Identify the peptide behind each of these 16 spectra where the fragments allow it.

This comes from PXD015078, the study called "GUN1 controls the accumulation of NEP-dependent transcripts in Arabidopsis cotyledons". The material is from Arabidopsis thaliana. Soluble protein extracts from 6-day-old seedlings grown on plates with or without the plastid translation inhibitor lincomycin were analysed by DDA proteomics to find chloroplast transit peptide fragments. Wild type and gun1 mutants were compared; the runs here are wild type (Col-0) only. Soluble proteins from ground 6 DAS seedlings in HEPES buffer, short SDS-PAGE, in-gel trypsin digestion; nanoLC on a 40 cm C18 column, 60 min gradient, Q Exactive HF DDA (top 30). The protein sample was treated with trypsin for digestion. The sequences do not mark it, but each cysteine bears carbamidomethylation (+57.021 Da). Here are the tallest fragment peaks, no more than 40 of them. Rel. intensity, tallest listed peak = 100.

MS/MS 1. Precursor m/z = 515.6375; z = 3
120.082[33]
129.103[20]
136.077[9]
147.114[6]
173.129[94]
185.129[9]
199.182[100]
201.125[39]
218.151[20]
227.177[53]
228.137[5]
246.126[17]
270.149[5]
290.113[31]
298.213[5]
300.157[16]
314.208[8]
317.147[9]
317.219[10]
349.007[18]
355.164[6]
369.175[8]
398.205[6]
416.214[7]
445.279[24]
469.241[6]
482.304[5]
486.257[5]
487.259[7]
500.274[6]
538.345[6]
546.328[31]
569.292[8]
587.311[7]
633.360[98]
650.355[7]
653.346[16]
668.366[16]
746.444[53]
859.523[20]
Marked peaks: 129.103 = y1-H2O+; 147.114 = y1+; 173.129 = a2+; 185.129 = internal-LA; 199.182 = internal-II-CO; 201.125 = b2+; 218.151 = y2+; 227.177 = internal-II; 228.137 = internal-GAV; 300.157 = internal-LAD; 314.208 = b3+; 317.147 = internal-STGA; 317.219 = y3+; 445.279 = y5+; 500.274 = b5+; 546.328 = y6+; 569.292 = b6-H2O+; 587.311 = b6+; 633.360 = y7+; 668.366 = b7-H2O+; 746.444 = y8+; 859.523 = y9+
Ranked matches:
1. TVLADSVIISTGAVAK (0.99)
Modified residues: none
Chemical formula: C68H121N17O23
Calculated mass: 1543.8821 Da
Backbone bonds with an ion: 12 of 15
Neutral mass: 1543.891 Da

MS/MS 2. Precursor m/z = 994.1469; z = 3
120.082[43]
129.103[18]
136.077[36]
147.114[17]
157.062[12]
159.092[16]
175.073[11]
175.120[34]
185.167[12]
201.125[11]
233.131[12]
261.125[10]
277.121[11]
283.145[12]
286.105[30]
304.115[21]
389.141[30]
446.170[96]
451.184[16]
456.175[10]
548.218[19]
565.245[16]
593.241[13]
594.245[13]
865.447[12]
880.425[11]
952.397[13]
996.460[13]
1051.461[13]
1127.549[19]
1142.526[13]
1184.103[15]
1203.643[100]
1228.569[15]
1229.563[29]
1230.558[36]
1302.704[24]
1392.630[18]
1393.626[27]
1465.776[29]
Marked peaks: 120.082 = F immonium; 136.077 = Y immonium; 157.062 = b2-H2O+; 175.073 = b2+; 175.120 = y1+; 201.125 = internal-IS; 277.121 = internal-EF; 286.105 = b3-H2O+; 304.115 = b3+; 451.184 = b4+; 865.447 = y7+; 1127.549 = y20++; 1203.643 = y10+; 1302.704 = y11+; 1465.776 = y12+
Ranked matches:
1. SSEFYISGESYAGHYVPQLAEVIYDR (0.90)
Modified residues: none
Chemical formula: C136H194N32O44
Calculated mass: 2979.3927 Da
Backbone bonds with an ion: 9 of 25
Neutral mass: 2979.419 Da

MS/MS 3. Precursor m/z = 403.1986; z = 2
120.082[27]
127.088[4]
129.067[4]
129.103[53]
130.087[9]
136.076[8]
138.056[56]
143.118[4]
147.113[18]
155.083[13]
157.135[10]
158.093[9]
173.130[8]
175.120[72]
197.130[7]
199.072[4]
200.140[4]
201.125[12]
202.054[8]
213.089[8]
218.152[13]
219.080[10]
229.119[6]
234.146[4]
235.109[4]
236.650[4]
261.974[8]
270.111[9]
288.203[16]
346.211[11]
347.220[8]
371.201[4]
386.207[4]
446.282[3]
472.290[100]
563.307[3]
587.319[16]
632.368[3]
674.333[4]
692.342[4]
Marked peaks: 155.083 = b2-CH4SO+; 158.093 = y1-NH3+; 175.120 = y1+; 219.080 = b2+; 236.650 = y4++; 270.111 = b3-CH4SO+; 288.203 = y2+; 371.201 = prec-CH4SO++; 472.290 = y4+; 587.319 = y5+
Ranked matches:
1. AM[+15.9949]DPSLR (0.95)
Modified residues: oxidation on M2
Chemical formula: C32H56N10O12S
Calculated mass: 804.3800 Da
Backbone bonds with an ion: 4 of 6
Neutral mass: 804.383 Da

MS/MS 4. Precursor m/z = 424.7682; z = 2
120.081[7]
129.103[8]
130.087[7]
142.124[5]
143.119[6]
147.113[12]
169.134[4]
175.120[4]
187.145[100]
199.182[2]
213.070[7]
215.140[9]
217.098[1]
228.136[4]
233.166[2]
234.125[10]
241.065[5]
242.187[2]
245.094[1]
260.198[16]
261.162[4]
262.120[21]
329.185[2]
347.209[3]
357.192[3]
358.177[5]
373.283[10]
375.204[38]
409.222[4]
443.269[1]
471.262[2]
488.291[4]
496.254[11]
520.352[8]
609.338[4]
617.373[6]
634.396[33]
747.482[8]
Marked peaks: 120.081 = F immonium; 129.103 = y1-H2O+; 130.087 = y1-NH3+; 147.113 = y1+; 187.145 = a2+; 215.140 = b2+; 228.136 = internal-LN; 233.166 = internal-FL-CO; 234.125 = internal-NF-CO; 242.187 = y2-H2O+; 260.198 = y2+; 261.162 = internal-FL; 262.120 = internal-NF; 329.185 = b3+; 373.283 = y3+; 375.204 = internal-LNF; 488.291 = internal-LNFL; 520.352 = y4+; 617.373 = y5-NH3+; 634.396 = y5+; 747.482 = y6+
Ranked matches:
1. TLNFLLK (0.99)
Modified residues: none
Chemical formula: C41H69N9O10
Calculated mass: 847.5167 Da
Backbone bonds with an ion: 6 of 6
Neutral mass: 847.522 Da

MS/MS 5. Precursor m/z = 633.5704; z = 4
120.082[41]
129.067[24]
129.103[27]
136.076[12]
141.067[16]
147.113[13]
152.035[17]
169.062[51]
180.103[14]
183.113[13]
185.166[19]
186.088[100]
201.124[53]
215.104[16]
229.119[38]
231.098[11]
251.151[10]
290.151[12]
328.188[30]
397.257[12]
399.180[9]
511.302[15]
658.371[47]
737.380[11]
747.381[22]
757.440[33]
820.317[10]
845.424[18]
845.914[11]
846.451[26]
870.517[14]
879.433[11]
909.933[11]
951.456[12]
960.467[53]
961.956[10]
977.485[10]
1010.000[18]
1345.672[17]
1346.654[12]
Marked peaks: 120.082 = F immonium; 129.103 = y1-H2O+; 147.113 = y1+; 169.062 = b2-NH3+; 183.113 = internal-VT-H2O; 186.088 = b2+; 201.124 = internal-VT; 215.104 = internal-VD; 229.119 = internal-DL; 231.098 = internal-TE; 251.151 = internal-HL; 328.188 = internal-VDL; 397.257 = y3+; 399.180 = internal-FNH; 511.302 = y4+; 658.371 = y5+; 737.380 = y12++; 757.440 = y6+; 845.424 = y14++; 870.517 = y7+; 909.933 = y15++; 951.456 = y16-H2O++; 960.467 = y16++; 1010.000 = y17++; 1345.672 = y11+
Ranked matches:
1. GQVDLVTETDKGCEELVFNHLK (0.99)
Modified residues: only the fixed ones
Chemical formula: C109H175N29O38S
Calculated mass: 2530.2374 Da
Backbone bonds with an ion: 13 of 21
Taxon: Arabidopsis thaliana
Neutral mass: 2530.252 Da

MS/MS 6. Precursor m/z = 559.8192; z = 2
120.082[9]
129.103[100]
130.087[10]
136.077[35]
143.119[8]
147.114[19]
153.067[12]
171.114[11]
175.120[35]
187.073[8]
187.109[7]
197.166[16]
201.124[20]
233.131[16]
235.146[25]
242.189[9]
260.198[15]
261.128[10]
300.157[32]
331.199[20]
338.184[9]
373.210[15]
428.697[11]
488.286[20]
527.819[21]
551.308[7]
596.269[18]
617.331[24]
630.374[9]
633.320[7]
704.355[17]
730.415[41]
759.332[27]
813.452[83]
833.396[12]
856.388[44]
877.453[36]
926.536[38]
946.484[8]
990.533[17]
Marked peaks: 175.120 = y1+; 242.189 = b2+; 488.286 = y4+; 527.819 = prec-CH4SO++; 551.308 = prec-NH3++; 617.331 = y5+; 730.415 = y6+; 813.452 = y7-CH4SO+; 877.453 = y7+; 926.536 = y8-CH4SO+; 990.533 = y8+
Ranked matches:
1. KIM[+15.9949]LEAIER (0.99)
Modified residues: oxidation on M3
Chemical formula: C48H87N13O15S
Calculated mass: 1117.6165 Da
Backbone bonds with an ion: 6 of 8
Neutral mass: 1117.624 Da

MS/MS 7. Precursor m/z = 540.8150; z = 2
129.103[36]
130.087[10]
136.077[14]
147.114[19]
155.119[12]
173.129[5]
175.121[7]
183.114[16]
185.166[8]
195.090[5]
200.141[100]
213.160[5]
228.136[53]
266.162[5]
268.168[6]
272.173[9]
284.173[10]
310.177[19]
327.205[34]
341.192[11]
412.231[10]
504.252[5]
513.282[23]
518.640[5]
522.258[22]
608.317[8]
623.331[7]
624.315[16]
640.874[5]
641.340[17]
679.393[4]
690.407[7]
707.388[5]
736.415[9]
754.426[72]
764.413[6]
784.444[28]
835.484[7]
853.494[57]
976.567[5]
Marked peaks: 129.103 = y1-H2O+; 130.087 = y1-NH3+; 147.114 = y1+; 185.166 = internal-LV-CO; 195.090 = internal-GH; 200.141 = a2+; 213.160 = internal-LV; 228.136 = b2+; 266.162 = y2-H2O+; 284.173 = y2+; 310.177 = b3-NH3+; 327.205 = b3+; 341.192 = y3+; 412.231 = y4+; 513.282 = y5+; 623.331 = y6-H2O+; 624.315 = y6-NH3+; 641.340 = y6+; 736.415 = y7-H2O+; 754.426 = y7+; 835.484 = y8-H2O+; 853.494 = y8+
Ranked matches:
1. NLVLQTAGHK (0.99)
Modified residues: none
Chemical formula: C47H81N15O14
Calculated mass: 1079.6087 Da
Backbone bonds with an ion: 8 of 9
Neutral mass: 1079.615 Da

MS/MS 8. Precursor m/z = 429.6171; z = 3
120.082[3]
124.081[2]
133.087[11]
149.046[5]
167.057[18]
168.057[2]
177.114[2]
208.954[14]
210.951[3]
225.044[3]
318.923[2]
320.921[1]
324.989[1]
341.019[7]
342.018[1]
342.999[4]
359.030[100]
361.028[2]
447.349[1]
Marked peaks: nothing assigned
Ranked matches:
1. VITSLISSILLK (0.60)
Neutral mass: 1285.829 Da

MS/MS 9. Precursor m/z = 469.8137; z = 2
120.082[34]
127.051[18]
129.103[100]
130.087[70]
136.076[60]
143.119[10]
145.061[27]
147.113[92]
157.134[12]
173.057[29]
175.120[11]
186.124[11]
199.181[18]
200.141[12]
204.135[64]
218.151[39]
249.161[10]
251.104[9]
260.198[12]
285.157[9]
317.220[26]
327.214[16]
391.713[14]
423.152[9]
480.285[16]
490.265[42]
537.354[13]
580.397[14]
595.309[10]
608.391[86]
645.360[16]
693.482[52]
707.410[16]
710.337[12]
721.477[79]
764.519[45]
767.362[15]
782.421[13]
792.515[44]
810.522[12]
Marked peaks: 129.103 = y1-H2O+; 130.087 = y1-NH3+; 143.119 = a2+; 147.113 = y1+; 200.141 = y2-H2O+; 218.151 = y2+; 327.214 = b3+; 537.354 = b5+; 580.397 = a6+; 608.391 = b6+; 693.482 = a7+; 721.477 = b7+; 764.519 = a8+; 792.515 = b8+
Ranked matches:
1. AVRPIALAK (0.99)
Modified residues: none
Chemical formula: C43H79N13O10
Calculated mass: 937.6073 Da
Backbone bonds with an ion: 5 of 8
Neutral mass: 937.613 Da

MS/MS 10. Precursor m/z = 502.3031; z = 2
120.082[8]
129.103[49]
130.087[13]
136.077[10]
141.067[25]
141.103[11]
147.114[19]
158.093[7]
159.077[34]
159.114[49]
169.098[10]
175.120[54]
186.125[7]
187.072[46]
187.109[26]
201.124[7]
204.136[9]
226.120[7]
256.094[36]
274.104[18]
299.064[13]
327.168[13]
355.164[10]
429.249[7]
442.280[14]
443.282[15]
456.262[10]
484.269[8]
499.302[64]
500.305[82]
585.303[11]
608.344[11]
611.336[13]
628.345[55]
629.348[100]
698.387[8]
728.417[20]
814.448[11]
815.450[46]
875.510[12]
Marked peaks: 129.103 = y1-H2O+; 130.087 = y1-NH3+; 136.077 = Y immonium; 147.114 = y1+; 169.098 = b2-NH3+; 186.125 = b2+; 187.109 = y2-NH3+; 204.136 = y2+; 429.249 = b8++; 608.344 = y5+; 875.510 = y8+
Ranked matches:
1. KGPIYIQGK (0.90)
Modified residues: none
Chemical formula: C47H78N12O12
Calculated mass: 1002.5862 Da
Backbone bonds with an ion: 5 of 8
Neutral mass: 1002.592 Da

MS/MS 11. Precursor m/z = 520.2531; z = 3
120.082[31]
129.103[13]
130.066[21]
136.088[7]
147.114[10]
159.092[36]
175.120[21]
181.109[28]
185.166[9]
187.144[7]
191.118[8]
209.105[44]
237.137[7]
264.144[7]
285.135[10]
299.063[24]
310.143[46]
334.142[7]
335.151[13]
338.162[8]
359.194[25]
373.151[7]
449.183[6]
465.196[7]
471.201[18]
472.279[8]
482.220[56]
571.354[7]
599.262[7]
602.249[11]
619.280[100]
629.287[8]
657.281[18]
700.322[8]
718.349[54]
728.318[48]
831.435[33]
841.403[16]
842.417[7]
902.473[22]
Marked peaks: 120.082 = F immonium; 159.092 = W immonium; 175.120 = y1+; 181.109 = a2+; 209.105 = b2+; 237.137 = internal-VH; 285.135 = internal-HF; 310.143 = y4++; 334.142 = internal-AFD; 335.151 = y2+; 338.162 = b3-H2O+; 373.151 = internal-DWA; 449.183 = internal-FDW; 465.196 = y3-NH3+; 471.201 = b4+; 482.220 = y3+; 602.249 = y4-NH3+; 619.280 = y4+; 629.287 = a5+; 657.281 = b5+; 700.322 = a6+; 718.349 = y5+; 728.318 = b6+; 831.435 = y6+; 841.403 = b7+; 902.473 = y7+
Ranked matches:
1. HAFDWALVHFCR (0.99)
Modified residues: only the fixed ones
Chemical formula: C73H99N21O16S
Calculated mass: 1557.7299 Da
Backbone bonds with an ion: 9 of 11
Neutral mass: 1557.737 Da

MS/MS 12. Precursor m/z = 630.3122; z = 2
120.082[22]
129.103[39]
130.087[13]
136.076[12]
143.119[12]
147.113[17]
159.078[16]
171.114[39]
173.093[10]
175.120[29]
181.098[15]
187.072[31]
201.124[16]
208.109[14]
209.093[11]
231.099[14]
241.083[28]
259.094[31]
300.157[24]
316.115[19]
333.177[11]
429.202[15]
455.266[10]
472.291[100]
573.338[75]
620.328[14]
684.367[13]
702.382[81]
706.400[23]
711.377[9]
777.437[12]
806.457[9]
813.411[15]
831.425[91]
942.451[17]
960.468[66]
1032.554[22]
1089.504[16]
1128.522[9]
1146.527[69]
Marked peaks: 143.119 = a2+; 159.078 = internal-GE-CO; 171.114 = b2+; 175.120 = y1+; 187.072 = internal-GE; 201.124 = internal-SI; 231.099 = internal-ET; 241.083 = internal-EE-H2O; 259.094 = internal-EE; 300.157 = b3+; 316.115 = internal-GEE; 429.202 = b4+; 455.266 = y4-NH3+; 472.291 = y4+; 573.338 = y5+; 684.367 = y6-H2O+; 702.382 = y6+; 813.411 = y7-H2O+; 831.425 = y7+; 942.451 = y8-H2O+; 960.468 = y8+; 1089.504 = y9+; 1128.522 = y10-H2O+; 1146.527 = y10+
Ranked matches:
1. LGEEEETPSIR (0.99)
Modified residues: none
Chemical formula: C52H86N14O22
Calculated mass: 1258.6041 Da
Backbone bonds with an ion: 8 of 10
Neutral mass: 1258.610 Da

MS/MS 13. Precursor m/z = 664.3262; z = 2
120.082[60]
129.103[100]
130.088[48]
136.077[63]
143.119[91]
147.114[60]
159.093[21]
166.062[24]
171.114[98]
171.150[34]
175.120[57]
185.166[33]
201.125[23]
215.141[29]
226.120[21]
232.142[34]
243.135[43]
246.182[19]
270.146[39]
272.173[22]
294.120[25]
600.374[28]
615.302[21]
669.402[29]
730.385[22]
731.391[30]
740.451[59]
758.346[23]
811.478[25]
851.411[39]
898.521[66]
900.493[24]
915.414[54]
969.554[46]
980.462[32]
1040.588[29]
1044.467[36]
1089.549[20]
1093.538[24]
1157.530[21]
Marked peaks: 120.082 = F immonium; 129.103 = y1-H2O+; 130.088 = y1-NH3+; 143.119 = a2+; 147.114 = y1+; 171.114 = b2+; 246.182 = y2+; 851.411 = y7-CH4SO+; 915.414 = y7+; 980.462 = y8-CH4SO+; 1044.467 = y8+; 1093.538 = y9-CH4SO+; 1157.530 = y9+
Ranked matches:
1. AVLESM[+15.9949]CFQVK (0.99)
Modified residues: oxidation on M6
Chemical formula: C57H94N14O18S2
Calculated mass: 1326.6312 Da
Backbone bonds with an ion: 5 of 10
Neutral mass: 1326.638 Da

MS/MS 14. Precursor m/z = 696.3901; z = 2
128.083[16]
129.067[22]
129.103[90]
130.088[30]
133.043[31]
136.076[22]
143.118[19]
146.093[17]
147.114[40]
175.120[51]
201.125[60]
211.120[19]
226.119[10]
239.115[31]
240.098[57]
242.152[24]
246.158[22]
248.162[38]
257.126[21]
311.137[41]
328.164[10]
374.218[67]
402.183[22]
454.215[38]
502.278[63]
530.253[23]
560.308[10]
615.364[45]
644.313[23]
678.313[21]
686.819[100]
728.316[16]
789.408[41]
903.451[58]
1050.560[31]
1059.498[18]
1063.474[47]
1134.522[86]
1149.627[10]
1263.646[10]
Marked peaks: 129.103 = y1-H2O+; 130.088 = y1-NH3+; 136.076 = Y immonium; 147.114 = y1+; 226.119 = b2-NH3+; 248.162 = y2+; 1050.560 = y9+; 1149.627 = y10+; 1263.646 = y11+
Ranked matches:
1. KNVGVQQQYVTK (0.90)
Modified residues: none
Chemical formula: C61H102N18O19
Calculated mass: 1390.7569 Da
Backbone bonds with an ion: 5 of 11
Neutral mass: 1390.766 Da

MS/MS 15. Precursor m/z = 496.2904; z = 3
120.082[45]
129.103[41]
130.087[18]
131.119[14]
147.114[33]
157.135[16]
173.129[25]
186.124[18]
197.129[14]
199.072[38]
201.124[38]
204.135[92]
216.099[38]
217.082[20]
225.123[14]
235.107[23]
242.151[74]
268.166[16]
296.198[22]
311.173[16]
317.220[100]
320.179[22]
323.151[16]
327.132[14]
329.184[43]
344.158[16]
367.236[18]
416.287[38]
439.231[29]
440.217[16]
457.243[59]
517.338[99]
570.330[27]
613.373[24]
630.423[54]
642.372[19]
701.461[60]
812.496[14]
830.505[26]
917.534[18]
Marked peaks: 129.103 = y1-H2O+; 130.087 = y1-NH3+; 147.114 = y1+; 173.129 = internal-LS-CO; 186.124 = y2-H2O+; 199.072 = internal-SE-H2O; 201.124 = internal-LS; 204.135 = y2+; 216.099 = internal-QS; 217.082 = internal-SE; 225.123 = b2-NH3+; 242.151 = b2+; 311.173 = b3-H2O+; 317.220 = y3+; 329.184 = b3+; 344.158 = internal-QSQ; 416.287 = y4+; 439.231 = b4-H2O+; 440.217 = b4-NH3+; 457.243 = b4+; 517.338 = y5+; 570.330 = b5+; 630.423 = y6+; 701.461 = y7+; 812.496 = y8-H2O+; 830.505 = y8+; 917.534 = y9+
Ranked matches:
1. IQSQLSEALTVIGK (0.99)
Modified residues: none
Chemical formula: C65H115N17O22
Calculated mass: 1485.8403 Da
Backbone bonds with an ion: 12 of 13
Neutral mass: 1485.849 Da

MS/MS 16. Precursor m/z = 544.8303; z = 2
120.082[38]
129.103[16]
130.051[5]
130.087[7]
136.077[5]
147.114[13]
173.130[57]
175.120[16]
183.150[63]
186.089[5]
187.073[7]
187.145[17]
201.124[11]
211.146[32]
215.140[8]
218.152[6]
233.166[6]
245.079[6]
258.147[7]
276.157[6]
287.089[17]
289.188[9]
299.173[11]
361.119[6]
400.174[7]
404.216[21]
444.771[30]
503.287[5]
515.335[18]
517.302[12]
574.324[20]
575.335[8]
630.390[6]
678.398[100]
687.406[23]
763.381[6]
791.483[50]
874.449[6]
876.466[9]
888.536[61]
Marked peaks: 136.077 = Y immonium; 173.130 = a2+; 175.120 = y1+; 183.150 = internal-LP-CO; 201.124 = b2+; 211.146 = internal-LP; 444.771 = y7++; 515.335 = y4+; 574.324 = b5+; 678.398 = y5+; 791.483 = y6+; 888.536 = y7+
Ranked matches:
1. SLPLYNILR (0.99)
Modified residues: none
Chemical formula: C51H85N13O13
Calculated mass: 1087.6390 Da
Backbone bonds with an ion: 5 of 8
Neutral mass: 1087.646 Da